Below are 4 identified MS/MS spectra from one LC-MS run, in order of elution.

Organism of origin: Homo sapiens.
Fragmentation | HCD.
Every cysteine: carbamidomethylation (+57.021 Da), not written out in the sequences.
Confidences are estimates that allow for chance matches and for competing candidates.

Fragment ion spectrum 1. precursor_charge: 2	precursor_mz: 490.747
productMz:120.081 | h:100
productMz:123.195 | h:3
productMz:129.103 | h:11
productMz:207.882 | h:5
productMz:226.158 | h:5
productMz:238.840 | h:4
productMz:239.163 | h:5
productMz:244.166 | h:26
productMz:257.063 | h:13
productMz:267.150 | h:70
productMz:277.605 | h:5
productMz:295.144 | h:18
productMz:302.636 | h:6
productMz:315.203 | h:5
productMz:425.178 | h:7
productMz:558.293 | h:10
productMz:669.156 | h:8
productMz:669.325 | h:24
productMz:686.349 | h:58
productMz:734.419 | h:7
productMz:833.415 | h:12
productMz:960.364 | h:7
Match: FFQNEAPK, secure
Mods: none
Fragment annotation: {"y(2)+": 244.166, "y(3)+": 315.203, "y(5)+": 558.293, "y(6)+": 686.349, "y(7)+": 833.415, "b(2)+": 295.144, "y(1)-H2O+": 129.103, "y(6)-NH3+": 669.325, "a(2)+": 267.150, "imm F": 120.081}

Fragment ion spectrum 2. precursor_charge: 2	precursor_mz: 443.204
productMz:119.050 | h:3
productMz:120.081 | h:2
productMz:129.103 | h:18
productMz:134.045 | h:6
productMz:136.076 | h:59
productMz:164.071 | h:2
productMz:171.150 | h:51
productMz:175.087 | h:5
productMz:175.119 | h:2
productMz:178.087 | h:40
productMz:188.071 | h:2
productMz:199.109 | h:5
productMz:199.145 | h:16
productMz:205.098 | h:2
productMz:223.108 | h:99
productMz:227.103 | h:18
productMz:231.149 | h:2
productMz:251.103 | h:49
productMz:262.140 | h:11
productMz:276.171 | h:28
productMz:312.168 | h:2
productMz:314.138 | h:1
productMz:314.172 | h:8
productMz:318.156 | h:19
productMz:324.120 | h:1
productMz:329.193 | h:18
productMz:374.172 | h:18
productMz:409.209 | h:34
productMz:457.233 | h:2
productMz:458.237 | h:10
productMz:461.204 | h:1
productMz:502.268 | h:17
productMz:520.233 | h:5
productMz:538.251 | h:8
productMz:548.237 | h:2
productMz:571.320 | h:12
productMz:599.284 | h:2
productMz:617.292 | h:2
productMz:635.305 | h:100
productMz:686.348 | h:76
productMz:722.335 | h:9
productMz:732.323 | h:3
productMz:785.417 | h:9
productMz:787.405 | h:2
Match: YSPEFKD, secure
Mods: none
Fragment annotation: {"y(1)+": 134.045, "y(2)+": 262.140, "y(3)+": 409.209, "y(4)+": 538.251, "y(5)+": 635.305, "y(5)++": 318.156, "y(6)+": 722.335, "b(2)+": 251.103, "y(5)-H2O+": 617.292, "a(2)+": 223.108, "PE-CO internal": 199.109, "PE internal": 227.103, "FK internal": 276.171, "SPE internal": 314.138, "PEF internal": 374.172, "SPEF internal": 461.204, "PEFK internal": 502.268, "imm F": 120.081, "imm Y": 136.076}

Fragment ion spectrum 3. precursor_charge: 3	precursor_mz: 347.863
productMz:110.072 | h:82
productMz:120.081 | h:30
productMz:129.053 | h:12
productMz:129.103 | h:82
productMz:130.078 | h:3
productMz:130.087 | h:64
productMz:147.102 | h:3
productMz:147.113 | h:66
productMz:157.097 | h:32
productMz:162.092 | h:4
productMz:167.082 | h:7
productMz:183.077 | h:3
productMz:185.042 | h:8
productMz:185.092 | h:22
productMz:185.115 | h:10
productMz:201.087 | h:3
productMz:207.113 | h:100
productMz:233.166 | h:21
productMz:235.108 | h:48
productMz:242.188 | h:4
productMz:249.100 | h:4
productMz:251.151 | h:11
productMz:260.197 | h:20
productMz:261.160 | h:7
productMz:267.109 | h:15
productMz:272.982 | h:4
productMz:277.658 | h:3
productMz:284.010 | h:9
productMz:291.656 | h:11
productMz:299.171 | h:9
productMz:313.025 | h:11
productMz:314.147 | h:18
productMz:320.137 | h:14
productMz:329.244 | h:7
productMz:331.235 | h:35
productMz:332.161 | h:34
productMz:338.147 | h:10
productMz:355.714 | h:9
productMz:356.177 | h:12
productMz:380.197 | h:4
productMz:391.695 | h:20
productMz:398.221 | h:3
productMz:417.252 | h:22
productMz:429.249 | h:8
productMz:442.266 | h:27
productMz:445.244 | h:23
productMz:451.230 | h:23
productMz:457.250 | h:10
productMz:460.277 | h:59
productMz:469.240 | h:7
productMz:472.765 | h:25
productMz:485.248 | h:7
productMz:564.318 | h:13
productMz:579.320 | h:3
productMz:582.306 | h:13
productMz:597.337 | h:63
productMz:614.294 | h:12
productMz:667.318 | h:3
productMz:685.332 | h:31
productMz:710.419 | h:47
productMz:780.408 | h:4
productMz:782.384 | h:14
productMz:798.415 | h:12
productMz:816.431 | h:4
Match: PSFLHEALK, secure
Mods: none
Fragment annotation: {"y(1)+": 147.113, "y(2)+": 260.197, "y(3)+": 331.235, "y(4)+": 460.277, "y(5)+": 597.337, "y(5)++": 299.171, "y(6)+": 710.419, "y(6)++": 355.714, "y(7)++": 429.249, "y(8)++": 472.765, "b(2)+": 185.092, "b(3)+": 332.161, "b(4)+": 445.244, "b(5)+": 582.306, "b(5)++": 291.656, "b(6)++": 356.177, "b(7)+": 782.384, "b(7)++": 391.695, "y(1)-H2O+": 129.103, "y(1)-NH3+": 130.087, "y(2)-H2O+": 242.188, "y(4)-H2O+": 442.266, "y(5)-H2O+": 579.320, "b(2)-H2O+": 167.082, "b(3)-H2O+": 314.147, "a(2)+": 157.097, "a(4)+": 417.252, "EA-H2O internal": 183.077, "EA internal": 201.087, "SF-CO internal": 207.113, "FL-CO internal": 233.166, "SF internal": 235.108, "HE-H2O internal": 249.100, "LH internal": 251.151, "FL internal": 261.160, "HE internal": 267.109, "HEA-H2O internal": 320.137, "HEA internal": 338.147, "FLH internal": 398.221, "LHEA internal": 451.230, "SFLH internal": 485.248, "imm H": 110.072, "imm F": 120.081}

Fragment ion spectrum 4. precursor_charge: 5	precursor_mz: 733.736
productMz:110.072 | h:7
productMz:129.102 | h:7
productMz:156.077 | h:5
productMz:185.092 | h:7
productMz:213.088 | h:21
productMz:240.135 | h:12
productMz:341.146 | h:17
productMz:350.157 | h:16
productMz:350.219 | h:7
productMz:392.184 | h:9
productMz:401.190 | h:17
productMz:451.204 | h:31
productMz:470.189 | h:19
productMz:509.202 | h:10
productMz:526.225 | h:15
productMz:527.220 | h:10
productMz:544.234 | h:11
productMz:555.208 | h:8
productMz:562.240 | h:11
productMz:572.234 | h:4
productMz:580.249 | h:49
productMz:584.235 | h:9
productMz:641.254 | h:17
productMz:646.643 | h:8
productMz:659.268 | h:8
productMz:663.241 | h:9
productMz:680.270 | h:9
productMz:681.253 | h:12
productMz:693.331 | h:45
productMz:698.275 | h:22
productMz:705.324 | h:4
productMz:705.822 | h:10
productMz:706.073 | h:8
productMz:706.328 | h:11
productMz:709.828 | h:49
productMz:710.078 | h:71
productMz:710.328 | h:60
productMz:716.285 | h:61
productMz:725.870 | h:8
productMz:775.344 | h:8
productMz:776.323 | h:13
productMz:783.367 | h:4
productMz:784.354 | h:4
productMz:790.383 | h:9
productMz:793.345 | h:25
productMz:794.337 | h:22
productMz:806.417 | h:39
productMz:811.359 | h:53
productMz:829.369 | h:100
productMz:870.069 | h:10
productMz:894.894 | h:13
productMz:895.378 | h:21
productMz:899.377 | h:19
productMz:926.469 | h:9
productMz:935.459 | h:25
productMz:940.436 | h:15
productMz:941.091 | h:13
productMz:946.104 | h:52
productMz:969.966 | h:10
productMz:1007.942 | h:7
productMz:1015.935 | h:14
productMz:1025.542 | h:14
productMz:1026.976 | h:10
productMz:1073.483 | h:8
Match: EKGNDDGIPDQENSLDFSEHFNQLELLETHGH, probable
Mods: none
Fragment annotation: {"y(1)+": 156.077, "y(3)+": 350.157, "y(4)+": 451.204, "y(5)+": 580.249, "y(6)+": 693.331, "y(7)+": 806.417, "y(8)+": 935.459, "y(16)+++": 646.643, "y(17)++": 1026.976, "y(24)+++": 946.104, "b(5)+": 544.234, "b(6)+": 659.268, "b(7)+": 716.285, "b(8)+": 829.369, "y(5)-H2O+": 562.240, "b(2)-H2O+": 240.135, "b(5)-H2O+": 526.225, "b(6)-H2O+": 641.254, "b(7)-H2O+": 698.275, "b(8)-H2O+": 811.359, "PD-CO internal": 185.092, "PD internal": 213.088, "PDQ internal": 341.146, "PDQE internal": 470.189, "PDQEN internal": 584.235, "imm H": 110.072}